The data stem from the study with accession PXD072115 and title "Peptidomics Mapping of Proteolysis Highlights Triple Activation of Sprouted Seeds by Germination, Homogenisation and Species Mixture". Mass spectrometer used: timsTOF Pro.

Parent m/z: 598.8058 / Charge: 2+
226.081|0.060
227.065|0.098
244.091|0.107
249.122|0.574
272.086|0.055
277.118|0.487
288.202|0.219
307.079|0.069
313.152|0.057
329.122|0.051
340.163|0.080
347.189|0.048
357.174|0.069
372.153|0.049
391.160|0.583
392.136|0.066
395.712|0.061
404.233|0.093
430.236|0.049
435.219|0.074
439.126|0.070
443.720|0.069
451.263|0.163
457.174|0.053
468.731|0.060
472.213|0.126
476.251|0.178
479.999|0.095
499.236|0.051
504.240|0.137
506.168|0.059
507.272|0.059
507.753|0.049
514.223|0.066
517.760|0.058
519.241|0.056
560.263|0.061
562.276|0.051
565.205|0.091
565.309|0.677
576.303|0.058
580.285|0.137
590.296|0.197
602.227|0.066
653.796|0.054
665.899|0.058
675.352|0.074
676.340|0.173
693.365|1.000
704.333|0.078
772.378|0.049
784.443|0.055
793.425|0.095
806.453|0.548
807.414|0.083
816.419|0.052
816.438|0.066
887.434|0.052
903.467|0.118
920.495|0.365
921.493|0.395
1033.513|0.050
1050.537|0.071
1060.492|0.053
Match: LFENLQNYR
Confidence: 50%
Other contenders: IFENLQNYR, probability 50%
Leucine and isoleucine cannot be told apart here.
Peak assignments for the first candidate:
- y5^2, 347.19
- internal-FEN, 391.16
- y7^2, 468.73
- y4-H2O, 562.28
- y4, 580.29
- parent-NH3^2, 590.30
- y5-NH3, 676.34
- y5, 693.37
- y6, 807.41